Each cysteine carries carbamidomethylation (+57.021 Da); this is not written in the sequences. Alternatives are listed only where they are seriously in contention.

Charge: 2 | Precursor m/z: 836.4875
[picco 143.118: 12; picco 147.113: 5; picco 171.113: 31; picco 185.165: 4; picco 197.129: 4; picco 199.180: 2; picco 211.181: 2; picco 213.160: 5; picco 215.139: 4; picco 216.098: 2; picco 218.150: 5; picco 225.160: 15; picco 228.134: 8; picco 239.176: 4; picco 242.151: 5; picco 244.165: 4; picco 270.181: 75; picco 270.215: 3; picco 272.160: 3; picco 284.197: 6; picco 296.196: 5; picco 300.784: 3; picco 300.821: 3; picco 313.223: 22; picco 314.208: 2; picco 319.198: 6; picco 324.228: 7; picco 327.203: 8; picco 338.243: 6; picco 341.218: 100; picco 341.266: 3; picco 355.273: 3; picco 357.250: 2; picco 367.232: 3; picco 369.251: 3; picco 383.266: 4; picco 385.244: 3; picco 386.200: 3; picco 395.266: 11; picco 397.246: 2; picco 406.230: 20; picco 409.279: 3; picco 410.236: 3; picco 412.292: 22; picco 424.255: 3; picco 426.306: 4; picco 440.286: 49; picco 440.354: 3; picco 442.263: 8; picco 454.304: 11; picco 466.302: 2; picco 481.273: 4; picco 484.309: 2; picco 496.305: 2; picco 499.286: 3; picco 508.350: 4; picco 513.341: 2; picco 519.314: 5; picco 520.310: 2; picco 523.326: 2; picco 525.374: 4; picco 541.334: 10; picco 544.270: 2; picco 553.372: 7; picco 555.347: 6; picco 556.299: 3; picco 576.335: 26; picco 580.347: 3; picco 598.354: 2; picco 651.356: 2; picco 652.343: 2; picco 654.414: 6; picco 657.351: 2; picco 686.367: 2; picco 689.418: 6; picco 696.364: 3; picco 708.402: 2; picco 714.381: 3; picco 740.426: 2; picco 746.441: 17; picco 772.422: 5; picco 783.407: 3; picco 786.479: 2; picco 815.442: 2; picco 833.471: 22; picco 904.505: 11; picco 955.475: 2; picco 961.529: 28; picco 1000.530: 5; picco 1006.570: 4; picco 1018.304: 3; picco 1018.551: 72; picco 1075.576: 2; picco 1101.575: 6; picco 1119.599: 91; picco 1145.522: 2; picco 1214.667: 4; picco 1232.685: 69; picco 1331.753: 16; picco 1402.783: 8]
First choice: GLVAVITGGASGLGLSTAK
Estimated confidence: 0.99
PTMs: none; Chemical formula: C73H130N20O24; Theoretical neutral mass: 1670.9567 Da; Precursor error: +2.2 ppm; Backbone bonds with an ion: 17 of 18; Residues the ladder does not order: G1-L2
Matched peaks: 143.118 is a2, 147.113 is y1, 171.113 is b2, 185.165 is int LV-CO, 197.129 is int IT-H2O, 213.160 is int LV, 215.139 is int IT, 216.098 is int TGG, 218.150 is y2, 228.134 is int GLG, 270.181 is b3, 272.160 is int ITG, 284.197 is int LVA, 296.196 is int VIT-H2O, 313.223 is a4, 314.208 is int VIT, 319.198 is y3, 341.218 is b4, 383.266 is int LVAV, 385.244 is int AVIT, 406.230 is y4, 412.292 is a5, 440.286 is b5, 481.273 is y11^2+, 519.314 is y5, 525.374 is a6, 553.372 is b6, 576.335 is y6, 654.414 is b7, 689.418 is y7, 746.441 is y8, 833.471 is y9, 904.505 is y10, 961.529 is y11, 1018.551 is y12, 1119.599 is y13, 1214.667 is y14-H2O, 1232.685 is y14, 1331.753 is y15, 1402.783 is y16

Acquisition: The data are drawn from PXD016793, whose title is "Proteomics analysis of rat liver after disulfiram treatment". Sample: Rattus norvegicus. Experimental condition: strain: Sprague-Dawley; material: liver; treatment: none (standard diet alone); dose: 0 mg/kg body weight; medium: standard diet; time: 12 weeks. Digestion protease: trypsin. Spectra from Q Exactive, fragmentation method HCD.